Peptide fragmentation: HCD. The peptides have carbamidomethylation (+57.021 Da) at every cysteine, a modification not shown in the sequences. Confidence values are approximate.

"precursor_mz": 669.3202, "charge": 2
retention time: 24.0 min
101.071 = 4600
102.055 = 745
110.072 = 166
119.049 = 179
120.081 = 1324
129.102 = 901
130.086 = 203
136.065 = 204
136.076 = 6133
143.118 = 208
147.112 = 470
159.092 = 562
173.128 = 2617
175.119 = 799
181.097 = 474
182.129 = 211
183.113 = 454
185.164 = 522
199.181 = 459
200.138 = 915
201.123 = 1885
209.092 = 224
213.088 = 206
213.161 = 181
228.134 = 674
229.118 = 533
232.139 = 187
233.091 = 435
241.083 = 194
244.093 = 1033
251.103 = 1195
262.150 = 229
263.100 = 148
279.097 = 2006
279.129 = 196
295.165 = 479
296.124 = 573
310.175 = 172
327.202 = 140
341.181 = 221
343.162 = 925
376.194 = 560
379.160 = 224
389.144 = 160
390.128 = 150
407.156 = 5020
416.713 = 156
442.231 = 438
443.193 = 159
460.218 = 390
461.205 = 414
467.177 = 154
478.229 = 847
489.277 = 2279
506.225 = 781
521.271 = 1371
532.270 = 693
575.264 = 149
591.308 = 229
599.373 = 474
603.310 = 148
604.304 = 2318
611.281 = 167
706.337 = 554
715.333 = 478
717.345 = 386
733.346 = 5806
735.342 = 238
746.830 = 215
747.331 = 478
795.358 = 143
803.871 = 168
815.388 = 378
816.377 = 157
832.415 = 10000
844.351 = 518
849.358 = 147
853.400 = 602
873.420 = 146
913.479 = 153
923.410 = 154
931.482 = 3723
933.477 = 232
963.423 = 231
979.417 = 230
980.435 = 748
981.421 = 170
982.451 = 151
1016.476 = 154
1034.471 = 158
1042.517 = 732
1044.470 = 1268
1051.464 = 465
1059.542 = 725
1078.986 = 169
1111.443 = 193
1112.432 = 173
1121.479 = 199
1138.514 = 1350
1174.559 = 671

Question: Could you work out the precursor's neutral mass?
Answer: 1336.626 Da, where the mass equals 2 times (m/z − 1.00728).

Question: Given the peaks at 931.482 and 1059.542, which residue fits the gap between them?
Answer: The interval measures 128.060 and matches glutamine (Q), residue mass 128.059.

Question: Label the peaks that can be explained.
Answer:
- 175.12: y1
- 262.15: y2
- 376.19: y3
- 489.28: y4
- 604.30: y5
- 733.35: y6
- 832.42: y7
- 416.71: y7^2
- 931.48: y8
- 1059.54: y9
- 1174.56: y10
- 279.10: b2
- 407.16: b3
- 506.23: b4
- 849.36: b7
- 715.33: y6-H2O
- 815.39: y7-NH3
- 913.48: y8-H2O
- 1042.52: y9-NH3
- 521.27: y9-H2O^2
- 389.14: b3-H2O
- 390.13: b3-NH3
- 251.10: a2
- 379.16: a3
- 478.23: a4
- 200.14: int QV-CO
- 201.12: int VE-CO
- 228.13: int QV
- 229.12: int VE
- 244.09: int DQ
- 327.20: int QVV
- 343.16: int DQV
- 442.23: int DQVV
- 101.07: Imm-Q
- 102.06: Imm-E
- 136.08: Imm-Y

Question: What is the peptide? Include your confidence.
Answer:
- YDQVVEDLNSR, probability 0.99

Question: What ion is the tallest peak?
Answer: The ion at m/z 832.415 is y7, corresponding to the last 7 residues (VEDLNSR), charge 1+.

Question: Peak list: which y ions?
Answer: y1, y2, y3, y4, y5, y6, y7, y8, y9 and y10.